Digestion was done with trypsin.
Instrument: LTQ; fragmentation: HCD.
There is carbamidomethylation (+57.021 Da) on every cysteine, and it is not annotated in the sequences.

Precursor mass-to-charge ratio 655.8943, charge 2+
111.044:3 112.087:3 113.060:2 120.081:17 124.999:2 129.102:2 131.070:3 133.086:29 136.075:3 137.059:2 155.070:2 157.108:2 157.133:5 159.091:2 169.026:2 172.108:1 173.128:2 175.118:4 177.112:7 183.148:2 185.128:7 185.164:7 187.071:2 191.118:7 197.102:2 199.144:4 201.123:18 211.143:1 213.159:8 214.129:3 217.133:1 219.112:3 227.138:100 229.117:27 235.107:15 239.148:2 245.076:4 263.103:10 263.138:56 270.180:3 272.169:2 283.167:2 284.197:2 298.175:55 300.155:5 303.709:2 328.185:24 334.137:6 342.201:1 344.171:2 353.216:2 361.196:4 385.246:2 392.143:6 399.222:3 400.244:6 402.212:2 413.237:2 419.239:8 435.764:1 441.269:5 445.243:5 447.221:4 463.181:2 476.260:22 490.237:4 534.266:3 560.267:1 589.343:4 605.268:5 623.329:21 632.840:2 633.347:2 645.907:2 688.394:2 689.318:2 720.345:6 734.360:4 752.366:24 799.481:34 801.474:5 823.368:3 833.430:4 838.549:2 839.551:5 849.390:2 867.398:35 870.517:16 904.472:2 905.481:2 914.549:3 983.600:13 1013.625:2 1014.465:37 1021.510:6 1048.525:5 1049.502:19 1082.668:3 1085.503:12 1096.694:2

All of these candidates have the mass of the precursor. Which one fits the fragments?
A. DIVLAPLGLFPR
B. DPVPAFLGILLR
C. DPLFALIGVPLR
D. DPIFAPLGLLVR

A.

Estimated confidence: 98%
Matched peaks: 799.481 is y7 | 229.117 is b2 | 328.185 is b3 | 201.123 is a2 | 120.081 is imm(F) | 870.517 is y8 | 983.600 is y9 | 419.239 is y3 | 400.244 is y7²⁺ | 441.269 is b4 | 589.343 is y5 | 175.118 is y1 | 1082.668 is y10 | 112.087 is imm(R-NH3) | 284.197 is int(VLA) | 272.169 is y2 | 157.108 is y1-H2O | 402.212 is y3-NH3 | 435.764 is y8²⁺